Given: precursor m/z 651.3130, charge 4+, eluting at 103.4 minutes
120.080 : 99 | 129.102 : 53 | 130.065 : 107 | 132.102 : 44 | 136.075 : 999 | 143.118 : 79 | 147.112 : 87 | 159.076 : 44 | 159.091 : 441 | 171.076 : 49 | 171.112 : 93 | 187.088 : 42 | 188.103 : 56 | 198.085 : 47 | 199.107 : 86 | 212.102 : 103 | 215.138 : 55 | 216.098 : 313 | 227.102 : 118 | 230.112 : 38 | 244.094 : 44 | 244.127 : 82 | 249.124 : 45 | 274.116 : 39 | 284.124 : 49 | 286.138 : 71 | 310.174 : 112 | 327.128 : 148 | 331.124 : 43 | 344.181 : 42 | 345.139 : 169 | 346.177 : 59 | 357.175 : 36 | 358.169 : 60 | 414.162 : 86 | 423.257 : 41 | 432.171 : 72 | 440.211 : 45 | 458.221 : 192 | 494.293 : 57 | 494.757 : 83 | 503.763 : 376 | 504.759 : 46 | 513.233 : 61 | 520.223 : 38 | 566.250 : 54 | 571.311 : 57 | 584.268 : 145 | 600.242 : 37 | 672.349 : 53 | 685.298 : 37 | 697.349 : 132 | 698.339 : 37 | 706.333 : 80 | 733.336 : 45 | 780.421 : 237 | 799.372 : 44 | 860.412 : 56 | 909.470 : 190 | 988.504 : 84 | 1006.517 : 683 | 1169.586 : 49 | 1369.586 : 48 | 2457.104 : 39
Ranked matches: {"NTEILTGSWSDQTYPEGTQAIYK": "confident, 99%"}
Share of listed intensity explained: 78%; Bonds covered: 13 of 22; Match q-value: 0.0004; Source protein: Complement factor H (CFH, P08603); Residues: 29-51; Protein's organism: Homo sapiens
Explained peaks:
136.075 → imm. Y
1006.517 → y9
159.091 → imm. W
503.763 → y9 2+
216.098 → b2
780.421 → y7
458.221 → b4
909.470 → y8
345.139 → b3
327.128 → b3-H2O
584.268 → PEGTQA internal
227.102 → PE internal
310.174 → y2
212.102 → QT-H2O internal
147.112 → y1
199.107 → PE-CO internal
988.504 → y9-H2O
494.757 → y9-H2O 2+
432.171 → SDQT internal
358.169 → GTQA internal
494.293 → y4
571.311 → b5
188.103 → a2
215.138 → LT internal
129.102 → y1-H2O
672.349 → b6
1169.586 → y10
284.124 → PEG internal
198.085 → b2-H2O
440.211 → b4-H2O
799.372 → b8-NH3
244.094 → DQ internal
159.076 → TG internal
331.124 → SDQ internal
344.181 → TEI internal
423.257 → y3
274.116 → SW internal
230.112 → QT internal

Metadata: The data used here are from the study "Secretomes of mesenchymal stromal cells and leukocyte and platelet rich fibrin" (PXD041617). The specimen is from Homo sapiens. Sample conditions: material: L-PRF conditioned medium; extract: conditioned medium, 3 kDa ultrafiltration. Peptides were generated by digestion with trypsin. The mass spectrometer used was LTQ Orbitrap Elite, with HCD as the fragmentation method.